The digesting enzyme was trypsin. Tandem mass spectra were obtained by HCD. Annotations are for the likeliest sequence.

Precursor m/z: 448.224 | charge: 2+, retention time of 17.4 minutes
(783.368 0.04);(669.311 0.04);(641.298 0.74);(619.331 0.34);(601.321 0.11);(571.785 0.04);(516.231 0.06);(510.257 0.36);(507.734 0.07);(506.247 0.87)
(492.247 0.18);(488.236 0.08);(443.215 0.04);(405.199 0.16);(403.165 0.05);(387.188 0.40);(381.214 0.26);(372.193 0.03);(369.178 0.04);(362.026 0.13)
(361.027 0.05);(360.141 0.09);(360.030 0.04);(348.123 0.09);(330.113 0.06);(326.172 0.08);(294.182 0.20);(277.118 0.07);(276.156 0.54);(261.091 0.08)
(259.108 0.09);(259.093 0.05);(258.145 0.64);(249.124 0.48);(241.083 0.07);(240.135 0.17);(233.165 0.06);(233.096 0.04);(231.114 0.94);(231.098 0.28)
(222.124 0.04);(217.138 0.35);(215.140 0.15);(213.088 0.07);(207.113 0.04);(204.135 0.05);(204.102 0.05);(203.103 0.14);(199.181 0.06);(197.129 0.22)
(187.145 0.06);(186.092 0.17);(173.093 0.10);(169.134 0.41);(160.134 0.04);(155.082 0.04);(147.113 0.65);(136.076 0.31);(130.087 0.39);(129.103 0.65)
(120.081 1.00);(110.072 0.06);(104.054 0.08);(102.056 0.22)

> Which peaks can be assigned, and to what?
y1 (147.113); y2 (276.156); y3 (405.199); y4 (506.247); y5 (619.331); b2 (277.118); y1-H2O (129.103); y1-NH3 (130.087); y2-H2O (258.145); y3-H2O (387.188); y4-H2O (488.236); y5-H2O (601.321); b2-H2O (259.108); b3-H2O (372.193); a1 (102.056); a2 (249.124); internal LT-CO (187.145); internal LT-H2O (197.129); internal TE-CO (203.103); internal TE-H2O (213.088); internal LT (215.140); internal TE (231.098); internal EE-H2O (241.083); internal EE (259.093); internal TEE (360.141); immonium F (120.081)

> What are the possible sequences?
1. EFLTEEK [0.99]

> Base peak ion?
The peak at m/z 120.081 comes from immonium F, that is, the immonium ion of phenylalanine.

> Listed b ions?
b2.